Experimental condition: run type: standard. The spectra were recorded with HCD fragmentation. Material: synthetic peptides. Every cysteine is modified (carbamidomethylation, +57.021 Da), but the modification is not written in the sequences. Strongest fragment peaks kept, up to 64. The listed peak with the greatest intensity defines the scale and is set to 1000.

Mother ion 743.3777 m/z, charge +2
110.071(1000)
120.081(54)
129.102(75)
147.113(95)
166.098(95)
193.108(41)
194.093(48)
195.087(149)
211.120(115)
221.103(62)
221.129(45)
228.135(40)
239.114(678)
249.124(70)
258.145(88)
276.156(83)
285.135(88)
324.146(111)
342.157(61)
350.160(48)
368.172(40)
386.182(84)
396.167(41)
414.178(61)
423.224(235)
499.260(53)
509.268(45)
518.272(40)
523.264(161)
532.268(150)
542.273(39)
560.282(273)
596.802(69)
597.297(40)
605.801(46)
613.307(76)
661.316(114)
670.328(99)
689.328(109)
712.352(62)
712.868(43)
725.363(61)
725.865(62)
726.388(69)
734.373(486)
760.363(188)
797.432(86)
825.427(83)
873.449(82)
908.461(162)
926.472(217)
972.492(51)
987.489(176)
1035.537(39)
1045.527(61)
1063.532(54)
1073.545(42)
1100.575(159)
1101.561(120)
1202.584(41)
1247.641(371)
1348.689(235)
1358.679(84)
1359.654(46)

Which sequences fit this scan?
1. HTFLNIAEHFEK - 0.99

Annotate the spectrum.
110.071: imm H | 120.081: imm F | 129.102: y1-H2O+ | 147.113: y1+ | 211.120: a2+ | 221.103: b2-H2O+ | 221.129: internal TF-CO | 228.135: internal LN | 239.114: b2+ | 249.124: internal TF | 258.145: y2-H2O+ | 276.156: y2+ | 285.135: internal HF | 368.172: b3-H2O+ | 386.182: b3+ | 396.167: internal EHF-H2O | 414.178: internal EHF | 423.224: y3+ | 523.264: b9-H2O++ | 532.268: b9++ | 542.273: y4-H2O+ | 560.282: y4+ | 596.802: b10-H2O++ | 597.297: b10-NH3++ | 605.801: b10++ | 613.307: b5+ | 661.316: b11-H2O++ | 670.328: b11++ | 689.328: y5+ | 726.388: b6+ | 734.373: precursor-H2O++ | 760.363: y6+ | 797.432: b7+ | 873.449: y7+ | 908.461: b8-H2O+ | 926.472: b8+ | 987.489: y8+ | 1035.537: a9+ | 1045.527: b9-H2O+ | 1063.532: b9+ | 1100.575: y9+ | 1247.641: y10+ | 1348.689: y11+

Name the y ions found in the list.
y1, y2, y3, y4, y5, y6, y7, y8, y9, y10 and y11.